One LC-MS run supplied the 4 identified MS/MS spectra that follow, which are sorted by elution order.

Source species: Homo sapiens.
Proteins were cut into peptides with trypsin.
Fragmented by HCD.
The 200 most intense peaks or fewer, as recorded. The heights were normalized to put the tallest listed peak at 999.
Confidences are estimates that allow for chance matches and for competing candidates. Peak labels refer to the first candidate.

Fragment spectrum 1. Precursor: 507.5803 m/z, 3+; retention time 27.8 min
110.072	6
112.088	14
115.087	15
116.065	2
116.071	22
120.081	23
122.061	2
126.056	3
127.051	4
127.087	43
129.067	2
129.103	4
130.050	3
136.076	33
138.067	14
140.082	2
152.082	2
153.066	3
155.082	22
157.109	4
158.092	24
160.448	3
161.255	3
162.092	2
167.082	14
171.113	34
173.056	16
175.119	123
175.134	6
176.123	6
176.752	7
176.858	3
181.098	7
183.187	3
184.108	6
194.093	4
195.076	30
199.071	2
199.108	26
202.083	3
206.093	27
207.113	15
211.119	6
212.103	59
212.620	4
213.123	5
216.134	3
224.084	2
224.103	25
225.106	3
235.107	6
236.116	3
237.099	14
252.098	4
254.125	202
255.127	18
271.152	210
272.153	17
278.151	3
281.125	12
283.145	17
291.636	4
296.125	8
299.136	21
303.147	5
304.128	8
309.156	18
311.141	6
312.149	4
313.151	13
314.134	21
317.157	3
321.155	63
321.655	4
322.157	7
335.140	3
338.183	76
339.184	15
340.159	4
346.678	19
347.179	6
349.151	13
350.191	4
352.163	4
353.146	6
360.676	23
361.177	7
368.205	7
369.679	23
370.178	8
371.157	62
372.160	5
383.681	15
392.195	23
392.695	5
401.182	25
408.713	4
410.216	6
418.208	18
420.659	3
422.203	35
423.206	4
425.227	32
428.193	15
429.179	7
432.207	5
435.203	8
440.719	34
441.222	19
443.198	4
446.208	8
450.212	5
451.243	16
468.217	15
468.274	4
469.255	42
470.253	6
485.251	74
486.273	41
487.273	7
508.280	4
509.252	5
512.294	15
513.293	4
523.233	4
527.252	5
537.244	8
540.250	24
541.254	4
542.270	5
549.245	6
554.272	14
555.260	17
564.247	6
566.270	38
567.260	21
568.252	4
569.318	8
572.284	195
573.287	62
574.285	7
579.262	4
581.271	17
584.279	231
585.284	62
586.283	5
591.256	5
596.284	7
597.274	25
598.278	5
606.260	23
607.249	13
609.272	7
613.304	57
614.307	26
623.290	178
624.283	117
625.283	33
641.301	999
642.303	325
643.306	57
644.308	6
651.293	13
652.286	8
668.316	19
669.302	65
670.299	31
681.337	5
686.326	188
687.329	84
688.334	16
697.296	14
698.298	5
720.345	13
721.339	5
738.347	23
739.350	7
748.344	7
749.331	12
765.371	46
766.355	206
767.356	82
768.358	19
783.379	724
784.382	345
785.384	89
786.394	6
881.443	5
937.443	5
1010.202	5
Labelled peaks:
* 175.119 = y1 +R
* 338.183 = y2 +Y
* 485.251 = y3 +F
* 572.284 = y4 +S
* 686.326 = y5 +N
* 783.379 = y6 +P
* 392.195 = y6 2+
* 440.719 = y7 2+ +P
* 271.152 = b2 +NR
* 368.205 = b3 +P
* 469.255 = b4 +T
* 584.279 = b5 +D
* 641.301 = b6 +G
* 321.155 = b6 2+
* 738.347 = b7 +P
* 369.679 = b7 2+
* 418.208 = b8 2+ +P
* 157.109 = y1-H2O
* 158.092 = y1-NH3
* 554.272 = y4-H2O
* 555.260 = y4-NH3
* 668.316 = y5-H2O
* 669.302 = y5-NH3
* 765.371 = y6-H2O
* 766.355 = y6-NH3
* 383.681 = y6-NH3 2+
* 432.207 = y7-NH3 2+
* 254.125 = b2-NH3
* 350.191 = b3-H2O
* 451.243 = b4-H2O
* 566.270 = b5-H2O
* 623.290 = b6-H2O
* 312.149 = b6-H2O 2+
* 720.345 = b7-H2O
* 360.676 = b7-H2O 2+
* 613.304 = a6
* 127.087 = int(GP-CO)
* 155.082 = int(GP)
* 171.113 = int(PT-CO)
* 173.056 = int(DG)
* 181.098 = int(PT-H2O)
* 184.108 = int(PN-CO)
* 199.108 = int(PT)
* 202.083 = int(NS)
* 207.113 = int(SF-CO)
* 212.103 = int(PN)
* 235.107 = int(SF)
* 281.125 = int(PNS-H2O)
* 283.145 = int(FY-CO)
* 296.125 = int(PTD-H2O)
* 299.136 = int(PNS)
* 309.156 = int(PPN)
* 311.141 = int(FY)
* 314.134 = int(PTD)
* 349.151 = int(NSF)
* 371.157 = int(PTDG)
* 446.208 = int(PNSF)
* 609.272 = int(PNSFY)
* 112.088 = imm R-NH3
* 120.081 = imm F
* 136.076 = imm Y
* 176.123 = y1 iso1
* 255.127 = b2-NH3 iso1
* 272.153 = b2 iso1
* 321.655 = b6 2+ iso1
* 339.184 = y2 iso1
* 361.177 = b7-H2O 2+ iso1
* 370.178 = b7 2+ iso1
* 372.160 = int(PTDG) iso1
* 392.695 = y6 2+ iso1
* 441.222 = y7 2+ iso1
* 573.287 = y4 iso1
* 574.285 = y4 iso2
* 585.284 = b5 iso1
* 586.283 = b5 iso2
* 614.307 = a6 iso1
* 642.303 = b6 iso1
* 643.306 = b6 iso2
* 644.308 = b6 iso3
* 670.299 = y5-NH3 iso1
* 687.329 = y5 iso1
* 688.334 = y5 iso2
* 739.350 = b7 iso1
* 767.356 = y6-NH3 iso1
* 768.358 = y6-NH3 iso2
* 784.382 = y6 iso1
* 785.384 = y6 iso2
* 786.394 = y6 iso3
Ranked matches:
* NRPTDGPPNSFYR: 99%

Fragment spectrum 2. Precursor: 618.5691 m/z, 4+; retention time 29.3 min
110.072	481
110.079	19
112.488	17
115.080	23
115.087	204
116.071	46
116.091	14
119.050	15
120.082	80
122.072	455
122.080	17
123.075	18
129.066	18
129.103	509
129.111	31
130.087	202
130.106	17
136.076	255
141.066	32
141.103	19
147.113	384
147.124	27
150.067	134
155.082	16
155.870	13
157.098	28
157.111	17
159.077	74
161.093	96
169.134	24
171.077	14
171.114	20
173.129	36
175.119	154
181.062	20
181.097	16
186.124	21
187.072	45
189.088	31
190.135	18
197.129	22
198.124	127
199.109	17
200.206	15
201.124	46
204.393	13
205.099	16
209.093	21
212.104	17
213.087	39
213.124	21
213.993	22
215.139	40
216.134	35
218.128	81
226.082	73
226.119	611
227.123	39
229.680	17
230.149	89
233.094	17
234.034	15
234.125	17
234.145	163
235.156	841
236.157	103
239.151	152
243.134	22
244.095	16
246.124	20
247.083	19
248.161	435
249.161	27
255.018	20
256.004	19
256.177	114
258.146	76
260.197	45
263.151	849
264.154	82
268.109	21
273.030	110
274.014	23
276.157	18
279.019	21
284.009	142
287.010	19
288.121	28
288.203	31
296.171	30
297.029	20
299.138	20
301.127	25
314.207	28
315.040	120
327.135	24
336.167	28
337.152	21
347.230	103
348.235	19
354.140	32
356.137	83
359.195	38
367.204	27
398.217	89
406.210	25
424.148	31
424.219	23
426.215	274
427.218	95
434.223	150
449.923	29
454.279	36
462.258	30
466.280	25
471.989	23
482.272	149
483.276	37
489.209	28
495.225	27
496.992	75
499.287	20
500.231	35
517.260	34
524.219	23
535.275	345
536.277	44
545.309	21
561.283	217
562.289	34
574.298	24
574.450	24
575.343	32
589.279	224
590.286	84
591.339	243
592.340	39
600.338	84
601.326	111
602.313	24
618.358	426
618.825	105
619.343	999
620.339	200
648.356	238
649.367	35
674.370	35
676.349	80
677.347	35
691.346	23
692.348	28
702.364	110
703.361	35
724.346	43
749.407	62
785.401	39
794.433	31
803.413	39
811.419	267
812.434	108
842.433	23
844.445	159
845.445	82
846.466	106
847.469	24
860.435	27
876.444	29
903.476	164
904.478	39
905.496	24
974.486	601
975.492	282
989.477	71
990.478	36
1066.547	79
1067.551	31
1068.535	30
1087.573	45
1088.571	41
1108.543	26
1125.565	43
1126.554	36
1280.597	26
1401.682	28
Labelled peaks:
* 147.113 = y1 +K
* 234.145 = y2 +S
* 347.230 = y3 +L
* 462.258 = y4 +D
* 575.343 = y5 +L
* 749.407 = y7 +SS
* 846.466 = y8 +P
* 903.476 = y9 +G
* 1066.547 = y10 +Y
* 602.313 = y11 2+ +H
* 1401.682 = y13 +PT
* 256.177 = b2 +VR
* 482.272 = b4 +PE
* 844.445 = b7 +HPQ
* 535.275 = b9 2+ +PQ
* 129.103 = y1-H2O
* 130.087 = y1-NH3
* 216.134 = y2-H2O
* 692.348 = y13-H2O 2+
* 239.151 = b2-NH3
* 601.326 = b5-H2O
* 454.279 = a4
* 336.167 = int(PTH)
* 424.219 = int(PQPT)
* 561.283 = int(PQPTH)
* 724.346 = int(PQPTHY)
* 110.072 = imm H
* 136.076 = imm Y
* 130.106 = y1-H2O iso1
* 348.235 = y3 iso1
* 483.276 = b4 iso1
* 562.289 = int(PQPTH) iso1
* 845.445 = b7 iso1
* 847.469 = y8 iso1
* 904.478 = y9 iso1
* 1067.551 = y10 iso1
Ranked matches:
* VRPEHPQPQPTHYGPSSLDLSK at M+1: 90%

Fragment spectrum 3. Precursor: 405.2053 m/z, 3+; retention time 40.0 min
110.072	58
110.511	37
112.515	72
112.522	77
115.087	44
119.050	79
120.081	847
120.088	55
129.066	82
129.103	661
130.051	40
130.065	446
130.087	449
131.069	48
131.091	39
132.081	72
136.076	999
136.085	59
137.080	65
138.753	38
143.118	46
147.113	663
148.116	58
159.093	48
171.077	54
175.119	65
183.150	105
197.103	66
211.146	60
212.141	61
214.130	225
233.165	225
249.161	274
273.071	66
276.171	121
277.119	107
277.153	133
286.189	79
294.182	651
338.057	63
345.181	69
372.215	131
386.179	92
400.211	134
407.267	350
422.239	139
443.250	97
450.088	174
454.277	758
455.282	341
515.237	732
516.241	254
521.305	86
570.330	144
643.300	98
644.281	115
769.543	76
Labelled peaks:
* 147.113 = y1 +K
* 294.182 = y2 +F
* 407.267 = y3 +L
* 570.330 = y4 +Y
* 214.130 = b2 +RG
* 400.211 = b3 +W
* 515.237 = b4 +D
* 644.281 = b5 +Q[+0.9840]
* 129.103 = y1-H2O
* 130.087 = y1-NH3
* 276.171 = y2-H2O
* 277.153 = y2-NH3
* 197.103 = b2-NH3
* 372.215 = a3
* 120.081 = imm F
* 136.076 = imm Y
* 159.093 = imm W
* 131.091 = y1-NH3 iso1
* 137.080 = imm Y iso1
* 148.116 = y1 iso1
* 516.241 = b4 iso1
Ranked matches:
* RGWDQ[+0.9840]YLFK: 99%

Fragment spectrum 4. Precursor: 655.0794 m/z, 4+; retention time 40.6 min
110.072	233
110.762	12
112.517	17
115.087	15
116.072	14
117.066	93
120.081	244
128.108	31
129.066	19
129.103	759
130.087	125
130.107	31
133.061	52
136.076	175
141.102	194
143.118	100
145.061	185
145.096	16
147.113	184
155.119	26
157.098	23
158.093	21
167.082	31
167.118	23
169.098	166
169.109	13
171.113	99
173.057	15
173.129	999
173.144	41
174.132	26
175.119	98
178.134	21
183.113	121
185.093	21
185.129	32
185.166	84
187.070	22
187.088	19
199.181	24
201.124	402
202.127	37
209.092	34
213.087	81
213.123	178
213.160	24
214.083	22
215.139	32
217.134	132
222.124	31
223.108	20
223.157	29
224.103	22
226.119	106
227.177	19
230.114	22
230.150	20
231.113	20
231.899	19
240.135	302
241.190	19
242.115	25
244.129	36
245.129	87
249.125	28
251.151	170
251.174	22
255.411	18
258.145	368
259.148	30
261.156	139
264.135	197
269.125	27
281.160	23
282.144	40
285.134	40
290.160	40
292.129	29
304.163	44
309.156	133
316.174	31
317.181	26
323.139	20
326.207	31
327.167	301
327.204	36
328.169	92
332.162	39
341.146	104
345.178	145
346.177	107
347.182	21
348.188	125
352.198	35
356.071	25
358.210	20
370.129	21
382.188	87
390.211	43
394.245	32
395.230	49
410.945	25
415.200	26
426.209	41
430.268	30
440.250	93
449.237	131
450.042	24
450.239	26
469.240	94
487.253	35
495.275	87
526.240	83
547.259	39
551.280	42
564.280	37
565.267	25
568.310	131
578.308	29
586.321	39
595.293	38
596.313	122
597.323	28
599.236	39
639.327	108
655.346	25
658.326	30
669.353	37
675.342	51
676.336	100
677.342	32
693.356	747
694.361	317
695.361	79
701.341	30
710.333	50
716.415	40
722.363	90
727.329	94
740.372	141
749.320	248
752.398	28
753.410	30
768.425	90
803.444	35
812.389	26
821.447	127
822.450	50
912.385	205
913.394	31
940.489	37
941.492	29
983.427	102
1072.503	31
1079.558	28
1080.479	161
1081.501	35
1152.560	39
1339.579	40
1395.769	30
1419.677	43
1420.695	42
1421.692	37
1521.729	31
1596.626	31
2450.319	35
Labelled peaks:
* 147.113 = y1 +K
* 261.156 = y2 +N
* 348.188 = y3 +S
* 449.237 = y4 +T
* 693.356 = y6 +PF
* 821.447 = y7 +K
* 1419.677 = y12
* 701.341 = y18 3+
* 145.061 = b2 +SG
* 258.145 = b3 +I
* 345.178 = b4 +S
* 129.103 = y1-H2O
* 130.087 = y1-NH3
* 244.129 = y2-NH3
* 675.342 = y6-H2O
* 676.336 = y6-NH3
* 803.444 = y7-H2O
* 595.293 = y10-H2O 2+
* 240.135 = b3-H2O
* 327.167 = b4-H2O
* 440.250 = b5-H2O
* 117.066 = a2
* 230.150 = a3
* 317.181 = a4
* 224.103 = int(GSP-H2O)
* 242.115 = int(GSP)
* 328.169 = int(PFT-H2O)
* 332.162 = int(SPF)
* 341.146 = int(PDQ)
* 346.177 = int(PFT)
* 352.198 = int(HLT)
* 382.188 = int(PFH)
* 495.275 = int(PFHL)
* 727.329 = int(PDQEEK)
* 110.072 = imm H
* 120.081 = imm F
* 130.107 = y1-H2O iso1
* 259.148 = b3 iso1
* 347.182 = int(PFT) iso1
* 450.239 = y4 iso1
* 677.342 = y6-NH3 iso1
* 694.361 = y6 iso1
* 695.361 = y6 iso2
* 822.450 = y7 iso1
Ranked matches:
* SGISLGSPFHLTPDQEEKPFTSNK at M+1: 90%